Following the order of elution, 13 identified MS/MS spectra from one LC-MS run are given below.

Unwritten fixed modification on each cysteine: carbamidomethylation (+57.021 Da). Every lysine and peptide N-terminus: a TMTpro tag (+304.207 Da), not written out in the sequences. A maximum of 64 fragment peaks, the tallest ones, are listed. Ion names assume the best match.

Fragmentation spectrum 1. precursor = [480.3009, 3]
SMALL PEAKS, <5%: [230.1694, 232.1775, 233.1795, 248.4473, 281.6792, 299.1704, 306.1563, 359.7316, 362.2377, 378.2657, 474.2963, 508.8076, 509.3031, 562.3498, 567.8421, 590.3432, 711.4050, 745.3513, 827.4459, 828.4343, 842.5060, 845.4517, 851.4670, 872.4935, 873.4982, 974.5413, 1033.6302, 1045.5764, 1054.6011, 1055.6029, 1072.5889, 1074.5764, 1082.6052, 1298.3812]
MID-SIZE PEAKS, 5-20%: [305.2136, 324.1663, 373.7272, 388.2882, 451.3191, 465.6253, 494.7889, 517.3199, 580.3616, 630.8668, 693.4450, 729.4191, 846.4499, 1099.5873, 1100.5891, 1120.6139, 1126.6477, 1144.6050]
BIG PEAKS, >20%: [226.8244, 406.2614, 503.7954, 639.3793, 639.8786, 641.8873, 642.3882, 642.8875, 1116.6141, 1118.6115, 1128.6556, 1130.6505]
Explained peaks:
281.6792 → y2-H2O++
305.2136 → cleaved tag
373.7272 → b4++
378.2657 → a1
406.2614 → b1
451.3191 → y1
474.2963 → p-H2O+++
494.7889 → b6++
508.8076 → y6-NH3++
517.3199 → y6++
562.3498 → a3
580.3616 → y2
590.3432 → b3
693.4450 → y3
729.4191 → b4-NH3
842.5060 → b5-NH3
1033.6302 → y6
Suggested sequence: TPSRLEK
Match confidence: fairly confident
Calculated mass: 1437.8801 Da; Error: +0.6 ppm; Cleavages seen: 5 of 6; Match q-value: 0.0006

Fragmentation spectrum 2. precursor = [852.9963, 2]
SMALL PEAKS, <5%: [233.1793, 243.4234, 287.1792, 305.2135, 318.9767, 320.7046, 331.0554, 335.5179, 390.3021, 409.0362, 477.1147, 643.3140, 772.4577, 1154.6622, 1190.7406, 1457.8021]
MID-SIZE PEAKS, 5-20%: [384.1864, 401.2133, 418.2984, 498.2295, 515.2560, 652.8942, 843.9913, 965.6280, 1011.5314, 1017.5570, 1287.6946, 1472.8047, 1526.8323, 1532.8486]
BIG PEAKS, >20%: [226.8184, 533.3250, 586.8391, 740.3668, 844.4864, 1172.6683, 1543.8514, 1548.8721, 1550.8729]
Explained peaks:
305.2135 → cleaved tag
384.1864 → y3-NH3
390.3021 → a1
401.2133 → y3
418.2984 → b1
498.2295 → y4-NH3
515.2560 → y4
533.3250 → b2
586.8391 → y8++
643.3140 → y6
652.8942 → b7++
740.3668 → y7
843.9913 → p-H2O++
844.4864 → p-NH3++
965.6280 → b3
1154.6622 → y8-H2O
1172.6683 → y8
1190.7406 → b6
1287.6946 → y9
Suggested sequence: IDKPGANPER
Match confidence: confident
Calculated mass: 1703.9816 Da; Error: -2.1 ppm; Cleavages seen: 6 of 9; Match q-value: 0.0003

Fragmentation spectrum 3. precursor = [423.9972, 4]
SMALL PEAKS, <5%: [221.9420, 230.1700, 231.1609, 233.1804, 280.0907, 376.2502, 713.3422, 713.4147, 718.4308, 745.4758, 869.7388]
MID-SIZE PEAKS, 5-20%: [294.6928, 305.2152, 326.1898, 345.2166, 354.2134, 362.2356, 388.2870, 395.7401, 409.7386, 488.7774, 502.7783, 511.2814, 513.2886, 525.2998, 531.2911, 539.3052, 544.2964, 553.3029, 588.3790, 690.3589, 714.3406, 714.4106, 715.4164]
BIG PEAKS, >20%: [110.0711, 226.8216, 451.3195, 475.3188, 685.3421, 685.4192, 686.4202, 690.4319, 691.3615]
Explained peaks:
110.0711 → H immonium
231.1609 → b1++
294.6928 → y2++
305.2152 → cleaved tag
345.2166 → b3++
409.7386 → b4++
451.3195 → y1
502.7783 → b5++
544.2964 → b6-H2O++
553.3029 → b6++
588.3790 → y2
Suggested sequence: RVEEWTHK
Match confidence: confident
Calculated mass: 1691.9604 Da; Error: -0.4 ppm; Cleavages seen: 6 of 7; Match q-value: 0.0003

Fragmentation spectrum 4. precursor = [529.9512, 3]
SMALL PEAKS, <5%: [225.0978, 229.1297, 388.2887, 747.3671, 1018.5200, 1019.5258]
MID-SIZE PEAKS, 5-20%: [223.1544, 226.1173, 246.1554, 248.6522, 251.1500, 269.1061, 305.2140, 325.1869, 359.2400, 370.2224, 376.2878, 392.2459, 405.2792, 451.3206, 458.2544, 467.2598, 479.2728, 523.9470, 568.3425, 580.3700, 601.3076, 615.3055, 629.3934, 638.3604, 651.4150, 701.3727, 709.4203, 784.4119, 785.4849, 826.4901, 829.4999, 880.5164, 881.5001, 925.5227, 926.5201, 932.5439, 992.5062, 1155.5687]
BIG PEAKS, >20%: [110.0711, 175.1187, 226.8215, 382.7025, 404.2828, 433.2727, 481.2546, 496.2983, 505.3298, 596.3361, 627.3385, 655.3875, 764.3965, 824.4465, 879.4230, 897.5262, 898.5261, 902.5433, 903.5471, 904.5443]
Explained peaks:
110.0711 → H immonium
175.1187 → y1
223.1544 → int(HI-CO)
229.1297 → y2-NH3
246.1554 → y2
248.6522 → y4++
251.1500 → int(HI)
269.1061 → int(HM)
305.2140 → cleaved tag
359.2400 → y3
382.7025 → y6++
405.2792 → a1
433.2727 → b1
479.2728 → y4-NH3
481.2546 → b5++
496.2983 → y4
523.9470 → p-H2O+++
568.3425 → a2
596.3361 → b2
615.3055 → b7++
627.3385 → y5
709.4203 → b3
747.3671 → y6-NH3
764.3965 → y6
824.4465 → b4
879.4230 → y7
992.5062 → y8
1155.5687 → y9
Suggested sequence: QYLDHMHIAR
Match confidence: confident
Calculated mass: 1586.8312 Da; Error: +0.3 ppm; Cleavages seen: 9 of 9; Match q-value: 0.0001

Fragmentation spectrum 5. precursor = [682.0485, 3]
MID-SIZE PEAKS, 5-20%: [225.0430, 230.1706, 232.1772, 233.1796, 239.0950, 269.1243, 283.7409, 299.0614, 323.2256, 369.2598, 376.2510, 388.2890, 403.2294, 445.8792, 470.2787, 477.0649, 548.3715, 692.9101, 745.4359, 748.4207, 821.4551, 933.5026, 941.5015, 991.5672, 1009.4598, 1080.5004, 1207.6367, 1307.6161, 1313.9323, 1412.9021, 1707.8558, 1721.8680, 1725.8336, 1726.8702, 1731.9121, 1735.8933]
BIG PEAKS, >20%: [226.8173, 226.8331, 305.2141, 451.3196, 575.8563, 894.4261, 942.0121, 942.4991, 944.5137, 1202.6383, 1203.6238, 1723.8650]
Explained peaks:
305.2141 → cleaved tag
369.2598 → b1++
403.2294 → y3
575.8563 → b5++
692.9101 → b7++
748.4207 → b8-NH3++
821.4551 → b9++
894.4261 → y7
1009.4598 → y8
1080.5004 → y9
1307.6161 → y11
Suggested sequence: KLNADYAQEVER
Match confidence: confident
Calculated mass: 2043.1246 Da; Error: -0.5 ppm; Cleavages seen: 6 of 11; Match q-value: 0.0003

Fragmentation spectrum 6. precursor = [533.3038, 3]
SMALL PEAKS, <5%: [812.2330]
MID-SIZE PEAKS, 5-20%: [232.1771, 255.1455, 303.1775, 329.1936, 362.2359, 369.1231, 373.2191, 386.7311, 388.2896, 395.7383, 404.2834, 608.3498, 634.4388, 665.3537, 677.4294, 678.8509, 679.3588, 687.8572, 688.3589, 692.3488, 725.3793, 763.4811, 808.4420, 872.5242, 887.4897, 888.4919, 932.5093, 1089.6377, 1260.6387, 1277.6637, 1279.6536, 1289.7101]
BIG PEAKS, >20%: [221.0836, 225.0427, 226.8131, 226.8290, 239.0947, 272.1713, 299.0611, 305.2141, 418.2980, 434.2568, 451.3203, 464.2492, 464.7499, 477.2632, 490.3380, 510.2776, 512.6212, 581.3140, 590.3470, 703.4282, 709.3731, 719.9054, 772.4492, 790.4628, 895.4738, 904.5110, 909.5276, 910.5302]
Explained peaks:
255.1455 → y2-NH3
272.1713 → y2
305.2141 → cleaved tag
362.2359 → b1
373.2191 → y3
477.2632 → b2
510.2776 → y4
581.3140 → y5
590.3470 → b3
692.3488 → y6-NH3
703.4282 → b4
709.3731 → y6
772.4492 → b5-H2O
790.4628 → b5
808.4420 → y7
895.4738 → y8
Suggested sequence: GDLLSVQAHTPR
Match confidence: confident
Calculated mass: 1596.8908 Da; Error: -0.8 ppm; Cleavages seen: 10 of 11; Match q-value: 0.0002

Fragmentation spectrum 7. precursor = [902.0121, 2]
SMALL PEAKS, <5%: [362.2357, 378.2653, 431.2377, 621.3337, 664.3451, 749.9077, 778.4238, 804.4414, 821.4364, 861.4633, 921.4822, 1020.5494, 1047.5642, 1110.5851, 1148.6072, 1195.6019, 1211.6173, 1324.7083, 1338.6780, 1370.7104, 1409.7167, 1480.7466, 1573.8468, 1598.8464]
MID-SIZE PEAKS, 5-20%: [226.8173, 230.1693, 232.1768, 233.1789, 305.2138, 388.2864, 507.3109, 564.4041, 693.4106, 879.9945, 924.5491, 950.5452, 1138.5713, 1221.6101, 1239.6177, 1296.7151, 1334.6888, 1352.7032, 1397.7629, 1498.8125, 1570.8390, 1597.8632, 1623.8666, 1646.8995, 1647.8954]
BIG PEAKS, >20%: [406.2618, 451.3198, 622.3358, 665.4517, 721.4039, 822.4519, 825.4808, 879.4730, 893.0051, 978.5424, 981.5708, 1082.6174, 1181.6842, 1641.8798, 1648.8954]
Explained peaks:
305.2138 → cleaved tag
378.2653 → a1
406.2618 → b1
451.3198 → y1
507.3109 → b2
564.4041 → y2
622.3358 → b3
665.4517 → y3
693.4106 → a4
721.4039 → b4
804.4414 → b5-H2O
822.4519 → b5
825.4808 → y4
861.4633 → b6-H2O
879.4730 → b6
893.0051 → p-H2O++
924.5491 → y5
950.5452 → a7
978.5424 → b7
981.5708 → y6
1082.6174 → y7
1138.5713 → b8
1181.6842 → y8
1211.6173 → a9
1221.6101 → b9-H2O
1239.6177 → b9
1296.7151 → y9
1324.7083 → a10
1334.6888 → b10-H2O
1352.7032 → b10
1397.7629 → y10
Suggested sequence: TTDVTGVCTLK
Match confidence: confident
Calculated mass: 1802.0105 Da; Error: -0.5 ppm; Cleavages seen: 10 of 10; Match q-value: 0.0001

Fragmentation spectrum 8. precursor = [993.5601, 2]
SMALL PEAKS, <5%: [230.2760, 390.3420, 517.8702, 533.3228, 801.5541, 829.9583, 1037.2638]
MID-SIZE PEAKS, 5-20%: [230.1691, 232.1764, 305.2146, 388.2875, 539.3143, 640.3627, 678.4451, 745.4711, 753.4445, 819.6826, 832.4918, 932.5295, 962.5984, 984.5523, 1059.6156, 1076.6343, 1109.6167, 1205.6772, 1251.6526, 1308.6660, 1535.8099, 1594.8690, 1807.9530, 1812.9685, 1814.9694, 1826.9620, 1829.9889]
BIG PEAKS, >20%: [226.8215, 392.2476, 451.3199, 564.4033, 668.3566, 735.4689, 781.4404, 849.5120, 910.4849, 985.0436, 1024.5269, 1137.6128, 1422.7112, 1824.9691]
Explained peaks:
305.2146 → cleaved tag
392.2476 → b1
451.3199 → y1
539.3143 → b2
564.4033 → y2
640.3627 → a3
668.3566 → b3
678.4451 → y3
735.4689 → y4
753.4445 → a4
781.4404 → b4
832.4918 → y5-NH3
849.5120 → y5
910.4849 → b5
962.5984 → y6
984.5523 → p-H2O++
985.0436 → p-NH3++
1024.5269 → b6
1059.6156 → y7-NH3
1076.6343 → y7
1109.6167 → a7
1137.6128 → b7
1205.6772 → y8
1251.6526 → b8
1308.6660 → b9
1422.7112 → b10
1535.8099 → b11
1594.8690 → y11
Suggested sequence: SFEIENLNGNIK
Match confidence: confident
Calculated mass: 1985.1079 Da; Error: -1.1 ppm; Cleavages seen: 11 of 11; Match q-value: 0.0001

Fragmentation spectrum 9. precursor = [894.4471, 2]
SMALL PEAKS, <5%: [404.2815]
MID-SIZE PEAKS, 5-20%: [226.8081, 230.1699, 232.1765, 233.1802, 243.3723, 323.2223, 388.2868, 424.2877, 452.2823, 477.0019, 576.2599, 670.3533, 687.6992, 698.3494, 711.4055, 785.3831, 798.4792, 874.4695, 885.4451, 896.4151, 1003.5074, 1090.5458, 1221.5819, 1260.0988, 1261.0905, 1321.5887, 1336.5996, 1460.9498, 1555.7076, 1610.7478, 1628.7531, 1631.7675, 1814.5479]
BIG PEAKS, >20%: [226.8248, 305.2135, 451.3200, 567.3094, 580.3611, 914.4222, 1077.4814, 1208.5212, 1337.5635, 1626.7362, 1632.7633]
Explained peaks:
305.2135 → cleaved tag
424.2877 → a1
451.3200 → y1
452.2823 → b1
567.3094 → b2
580.3611 → y2
670.3533 → a3
698.3494 → b3
711.4055 → y3
785.3831 → b4
874.4695 → y4
885.4451 → p-H2O++
896.4151 → b5-H2O
914.4222 → b5
1003.5074 → y5
1077.4814 → b6
1090.5458 → y6
1208.5212 → b7
1221.5819 → y7
1336.5996 → y8
1337.5635 → b8
Suggested sequence: FDMSEYMEK
Match confidence: confident
Calculated mass: 1786.8767 Da; Error: +1.7 ppm; Cleavages seen: 8 of 8; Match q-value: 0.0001

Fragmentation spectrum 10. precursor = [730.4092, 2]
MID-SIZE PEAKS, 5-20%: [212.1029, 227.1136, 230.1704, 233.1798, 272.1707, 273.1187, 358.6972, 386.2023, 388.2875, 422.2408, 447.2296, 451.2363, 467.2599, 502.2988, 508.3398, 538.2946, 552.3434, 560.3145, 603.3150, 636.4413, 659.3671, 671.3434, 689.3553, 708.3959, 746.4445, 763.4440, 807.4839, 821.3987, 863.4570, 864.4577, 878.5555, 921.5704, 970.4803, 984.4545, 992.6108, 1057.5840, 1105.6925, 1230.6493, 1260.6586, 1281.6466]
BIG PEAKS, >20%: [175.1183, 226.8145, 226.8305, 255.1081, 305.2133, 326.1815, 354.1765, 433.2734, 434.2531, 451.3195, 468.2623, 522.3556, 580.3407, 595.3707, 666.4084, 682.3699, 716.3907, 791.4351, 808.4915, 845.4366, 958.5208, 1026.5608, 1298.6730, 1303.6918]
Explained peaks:
175.1183 → y1
273.1187 → y2-NH3
305.2133 → cleaved tag
386.2023 → y3-NH3
434.2531 → b1
502.2988 → y4
682.3699 → b3
845.4366 → b4
958.5208 → b5
1026.5608 → y8
1057.5840 → b6
Suggested sequence: ETFYLVIDR
Match confidence: confident
Calculated mass: 1458.8043 Da; Error: -0.3 ppm; Cleavages seen: 6 of 8; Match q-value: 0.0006
Apparently also in the isolation window: QFPNIDNAYMELGTNR, charge 3, m/z 729.70; its peaks: y4 447.2296, y5 560.3145, b2 580.3407, y6 689.3553, b4 791.4351

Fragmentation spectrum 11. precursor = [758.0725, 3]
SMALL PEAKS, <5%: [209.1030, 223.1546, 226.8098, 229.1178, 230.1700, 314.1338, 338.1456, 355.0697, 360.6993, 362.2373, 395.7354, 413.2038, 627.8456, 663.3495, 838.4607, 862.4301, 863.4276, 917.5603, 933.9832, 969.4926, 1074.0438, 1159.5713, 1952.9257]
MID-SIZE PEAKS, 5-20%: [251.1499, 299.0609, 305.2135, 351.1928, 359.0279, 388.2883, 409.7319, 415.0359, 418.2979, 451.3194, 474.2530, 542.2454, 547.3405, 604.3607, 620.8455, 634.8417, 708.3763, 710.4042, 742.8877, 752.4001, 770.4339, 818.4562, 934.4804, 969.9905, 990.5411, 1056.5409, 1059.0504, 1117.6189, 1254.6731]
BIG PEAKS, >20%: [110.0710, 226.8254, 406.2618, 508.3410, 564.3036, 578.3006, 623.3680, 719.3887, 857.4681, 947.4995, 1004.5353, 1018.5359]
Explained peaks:
110.0710 → H immonium
209.1030 → int(AH)
223.1546 → int(HL-CO)
229.1178 → int(VE)
251.1499 → int(HL)
305.2135 → cleaved tag
314.1338 → int(PTD)
338.1456 → int(EAH)
406.2618 → b1
413.2038 → int(PTDV)
451.3194 → y1
508.3410 → y2
542.2454 → int(PTDVE)
578.3006 → b8++
604.3607 → b3
623.3680 → y3
627.8456 → y8++
634.8417 → b9++
708.3763 → b10++
719.3887 → b4
742.8877 → b11-H2O++
752.4001 → p-NH3+++
770.4339 → y4
818.4562 → b5
857.4681 → y5
933.9832 → y14++
934.4804 → y14++ 13C
947.4995 → b6
990.5411 → a7
1004.5353 → y6
1018.5359 → b7
1117.6189 → y7
1254.6731 → y8
Suggested sequence: TPTDVEAHLFSFDGK
Match confidence: confident
Calculated mass: 2271.2032 Da; Error: -3.3 ppm; Cleavages seen: 13 of 14; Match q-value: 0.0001

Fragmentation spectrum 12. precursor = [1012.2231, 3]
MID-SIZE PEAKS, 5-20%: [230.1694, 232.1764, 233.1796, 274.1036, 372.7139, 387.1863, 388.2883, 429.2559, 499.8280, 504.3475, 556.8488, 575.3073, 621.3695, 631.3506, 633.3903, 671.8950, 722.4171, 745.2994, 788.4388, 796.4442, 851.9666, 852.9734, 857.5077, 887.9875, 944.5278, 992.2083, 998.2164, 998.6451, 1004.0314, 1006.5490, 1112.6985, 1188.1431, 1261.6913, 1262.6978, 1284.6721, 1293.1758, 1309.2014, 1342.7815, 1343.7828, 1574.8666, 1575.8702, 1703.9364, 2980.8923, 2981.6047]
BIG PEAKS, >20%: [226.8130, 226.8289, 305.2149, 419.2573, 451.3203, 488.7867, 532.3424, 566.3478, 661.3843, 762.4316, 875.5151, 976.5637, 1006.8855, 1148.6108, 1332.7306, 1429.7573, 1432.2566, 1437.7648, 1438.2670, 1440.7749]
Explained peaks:
274.1036 → int(TGD)
305.2149 → cleaved tag
387.1863 → int(LTGD)
419.2573 → b1
451.3203 → y1
499.8280 → y3++
504.3475 → a2
532.3424 → b2
556.8488 → y4++
566.3478 → y2
621.3695 → y5++
633.3903 → a3
661.3843 → b3
671.8950 → y6++
722.4171 → y7++
762.4316 → b4
851.9666 → y9++
857.5077 → b5-H2O
875.5151 → b5
976.5637 → b6
998.6451 → y3
1006.5490 → p-NH3+++
1112.6985 → y4
1148.6108 → b8
1261.6913 → b9
1262.6978 → b9 13C
1332.7306 → b10
1342.7815 → y6
1343.7828 → y6 13C
1574.8666 → y8
1575.8702 → y8 13C
Suggested sequence: NIETLTGDLAQMTTENKDK
Match confidence: confident
Calculated mass: 3033.6474 Da; Error: +0.0 ppm; Cleavages seen: 17 of 18; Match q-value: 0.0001

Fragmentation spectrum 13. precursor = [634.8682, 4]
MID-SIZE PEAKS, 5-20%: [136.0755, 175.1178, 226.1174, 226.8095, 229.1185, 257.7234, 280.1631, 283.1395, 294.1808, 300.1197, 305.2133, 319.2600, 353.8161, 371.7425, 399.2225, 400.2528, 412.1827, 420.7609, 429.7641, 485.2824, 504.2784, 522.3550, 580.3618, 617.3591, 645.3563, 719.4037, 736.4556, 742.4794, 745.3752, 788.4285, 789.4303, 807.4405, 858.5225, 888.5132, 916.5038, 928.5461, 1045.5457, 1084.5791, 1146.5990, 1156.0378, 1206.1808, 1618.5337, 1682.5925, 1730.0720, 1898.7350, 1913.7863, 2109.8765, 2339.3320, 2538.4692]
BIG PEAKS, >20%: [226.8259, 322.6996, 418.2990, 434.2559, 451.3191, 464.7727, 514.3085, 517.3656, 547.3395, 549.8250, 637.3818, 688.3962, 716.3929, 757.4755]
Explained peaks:
283.1395 → int(PQG)
305.2133 → cleaved tag
399.2225 → int(EVAV)
412.1827 → int(PQGE)
418.2990 → b1
451.3191 → y1
517.3656 → b2
580.3618 → y2
637.3818 → y3
736.4556 → y4
742.4794 → b4
928.5461 → b6
Suggested sequence: IVPQGEVAVVEFDLVGEK
Match confidence: fairly confident
Calculated mass: 2535.4445 Da; Error: -0.3 ppm; Cleavages seen: 8 of 17; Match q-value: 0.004

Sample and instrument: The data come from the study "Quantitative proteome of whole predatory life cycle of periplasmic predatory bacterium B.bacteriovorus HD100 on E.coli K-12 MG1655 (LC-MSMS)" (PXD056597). The specimen is from Bdellovibrio bacteriovorus HD100. Recorded for this sample: strain: HD100 and K-12 MG1655; material: cell pellet; genotype: wild type; medium: Ca/HEPES buffer. The sample was digested using trypsin. Spectra were acquired on Orbitrap Fusion Lumos.